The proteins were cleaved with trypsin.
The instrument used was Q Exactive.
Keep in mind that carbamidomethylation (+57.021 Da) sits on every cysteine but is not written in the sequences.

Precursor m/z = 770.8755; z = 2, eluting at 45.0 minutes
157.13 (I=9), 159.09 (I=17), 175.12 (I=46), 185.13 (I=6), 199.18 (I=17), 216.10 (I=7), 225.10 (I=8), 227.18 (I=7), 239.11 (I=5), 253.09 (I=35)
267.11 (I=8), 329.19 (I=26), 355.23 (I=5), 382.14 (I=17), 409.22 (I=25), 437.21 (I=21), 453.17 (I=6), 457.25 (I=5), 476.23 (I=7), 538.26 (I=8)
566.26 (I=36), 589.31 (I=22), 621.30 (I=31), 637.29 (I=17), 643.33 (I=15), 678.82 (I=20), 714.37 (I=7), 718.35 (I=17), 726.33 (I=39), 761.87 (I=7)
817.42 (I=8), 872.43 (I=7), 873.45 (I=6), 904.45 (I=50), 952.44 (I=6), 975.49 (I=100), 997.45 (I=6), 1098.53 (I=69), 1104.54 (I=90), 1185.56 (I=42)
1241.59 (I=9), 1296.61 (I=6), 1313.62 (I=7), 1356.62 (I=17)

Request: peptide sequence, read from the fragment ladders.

The precursor sits at m/z 770.8755 with charge 2+, so the neutral mass is 1539.736 Da.

y ions, from the C-terminus, starting at water plus a proton (19.018):
y1 175.12: +156.10 = R
y3 476.23: +301.11 = possibly D + W
y4 589.31: +113.08 = L/I
y5 718.35: +129.04 = E
y6 817.42: +99.07 = V
y7 904.45: +87.03 = S
y8 975.49: +71.04 = A
y9 1104.54: +129.05 = E
y10 1241.59: +137.05 = H
y11 1356.62: +115.03 = D
Subtract the last y ion from the whole peptide (MH+): 184.12 = possibly A + L/I

b series read N-terminus first; origin at a proton (1.007):
b2 185.13: +184.12 = possibly A + L/I
b4 437.21: +252.08 = possibly D + H
b5 566.26: +129.05 = E
b6 637.29: +71.03 = A
b 952.44: +315.15 = an unread stretch

Combined: {184.12}DHEASVEL{301.11}R. These steps give only the mass of each gap. Mass does not tell L from I, so L stands for either.

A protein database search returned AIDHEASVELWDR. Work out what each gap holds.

184.12 = AI (calculated 184.121)
301.11 = WD (calculated 301.106)
Total: 1539.732 Da calculated, 1539.736 Da from the precursor.

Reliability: 0.99
Peak assignments: 975.49 y8 | 1104.54 y9 | 904.45 y7 | 175.12 y1 | 566.26 b5 | 253.09 internal-DH | 621.30 y10^2+ | 409.22 y6^2+ | 589.31 y4 | 437.21 b4 | 678.82 y11^2+ | 382.14 internal-DHE | 1356.62 y11 | 637.29 b6 | 718.35 y5 | 159.09 immonium W | 157.13 a2 | 1241.59 y10 | 267.11 internal-HE | 817.42 y6 | 225.10 internal-DH-CO | 761.87 precursor-H2O^2+ | 476.23 y3 | 185.13 b2 | 952.44 b9 | 453.17 internal-DHEA | 239.11 internal-HE-CO